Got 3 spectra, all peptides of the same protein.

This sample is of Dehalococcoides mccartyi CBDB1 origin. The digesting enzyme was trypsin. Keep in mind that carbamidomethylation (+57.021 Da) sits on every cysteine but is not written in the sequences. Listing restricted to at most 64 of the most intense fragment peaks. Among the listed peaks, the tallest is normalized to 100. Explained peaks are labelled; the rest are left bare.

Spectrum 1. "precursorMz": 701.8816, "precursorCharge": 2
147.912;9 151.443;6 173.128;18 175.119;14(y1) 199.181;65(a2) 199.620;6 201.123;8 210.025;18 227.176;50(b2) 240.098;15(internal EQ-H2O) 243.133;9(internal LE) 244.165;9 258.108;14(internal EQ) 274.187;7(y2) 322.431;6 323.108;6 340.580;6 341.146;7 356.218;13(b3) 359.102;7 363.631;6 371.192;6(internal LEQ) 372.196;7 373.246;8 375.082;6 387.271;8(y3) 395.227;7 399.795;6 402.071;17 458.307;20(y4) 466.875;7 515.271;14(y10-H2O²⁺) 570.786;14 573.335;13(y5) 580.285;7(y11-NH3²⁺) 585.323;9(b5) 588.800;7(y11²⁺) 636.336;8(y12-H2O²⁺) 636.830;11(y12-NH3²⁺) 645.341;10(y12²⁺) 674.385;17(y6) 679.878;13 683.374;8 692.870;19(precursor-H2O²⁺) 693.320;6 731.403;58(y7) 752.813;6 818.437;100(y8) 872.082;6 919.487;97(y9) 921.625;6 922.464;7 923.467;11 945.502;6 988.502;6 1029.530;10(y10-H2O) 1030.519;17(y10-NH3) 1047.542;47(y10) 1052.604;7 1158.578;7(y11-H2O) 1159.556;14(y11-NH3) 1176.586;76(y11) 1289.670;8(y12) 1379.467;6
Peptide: ILEQTSGTDALVR - 0.99

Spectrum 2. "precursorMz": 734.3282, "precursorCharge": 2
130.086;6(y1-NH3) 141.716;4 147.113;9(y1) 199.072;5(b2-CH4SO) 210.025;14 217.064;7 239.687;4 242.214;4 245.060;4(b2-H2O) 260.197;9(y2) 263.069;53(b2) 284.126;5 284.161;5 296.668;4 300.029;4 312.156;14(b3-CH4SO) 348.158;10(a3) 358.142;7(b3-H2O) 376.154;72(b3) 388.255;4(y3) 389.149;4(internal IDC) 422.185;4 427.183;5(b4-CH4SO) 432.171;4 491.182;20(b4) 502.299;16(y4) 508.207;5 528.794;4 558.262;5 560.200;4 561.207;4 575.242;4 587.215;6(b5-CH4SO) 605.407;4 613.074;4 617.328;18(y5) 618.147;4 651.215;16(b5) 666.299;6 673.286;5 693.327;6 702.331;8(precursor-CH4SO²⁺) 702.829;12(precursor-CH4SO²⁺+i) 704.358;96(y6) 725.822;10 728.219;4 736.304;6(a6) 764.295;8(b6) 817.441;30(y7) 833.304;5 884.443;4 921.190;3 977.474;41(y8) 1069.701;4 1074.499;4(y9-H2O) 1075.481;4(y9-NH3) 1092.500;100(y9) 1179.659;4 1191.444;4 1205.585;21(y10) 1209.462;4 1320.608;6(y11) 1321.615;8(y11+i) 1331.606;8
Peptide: M(ox)DIDCISDNQLK - 0.99

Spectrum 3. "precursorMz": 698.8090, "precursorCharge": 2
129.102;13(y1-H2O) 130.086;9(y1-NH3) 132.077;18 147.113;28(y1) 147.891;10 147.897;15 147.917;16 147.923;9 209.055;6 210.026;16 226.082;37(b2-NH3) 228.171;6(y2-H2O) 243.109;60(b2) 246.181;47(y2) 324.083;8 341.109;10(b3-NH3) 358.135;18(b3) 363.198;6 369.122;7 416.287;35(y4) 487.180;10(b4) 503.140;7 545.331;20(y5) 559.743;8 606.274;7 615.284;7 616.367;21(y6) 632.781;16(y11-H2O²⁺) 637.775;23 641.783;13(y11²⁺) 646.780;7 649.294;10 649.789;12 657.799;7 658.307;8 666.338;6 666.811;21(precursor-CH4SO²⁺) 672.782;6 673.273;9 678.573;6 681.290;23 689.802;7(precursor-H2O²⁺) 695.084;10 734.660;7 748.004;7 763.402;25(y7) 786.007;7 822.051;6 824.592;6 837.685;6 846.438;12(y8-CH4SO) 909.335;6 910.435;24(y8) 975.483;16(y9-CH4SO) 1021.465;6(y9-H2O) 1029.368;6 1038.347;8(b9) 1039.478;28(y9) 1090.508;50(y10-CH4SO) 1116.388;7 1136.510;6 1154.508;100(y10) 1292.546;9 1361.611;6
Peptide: NQDEM(ox)M(ox)AEGIVK - 0.99

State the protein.
Citramalate synthase (cbdbA803, A0A916KMD2).

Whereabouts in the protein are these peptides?
MDIDCISDNQLK (254-265), NQDEMMAEGIVK (414-425), ILEQTSGTDALVR (473-485).

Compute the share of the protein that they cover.
7% (37 of 533 residues).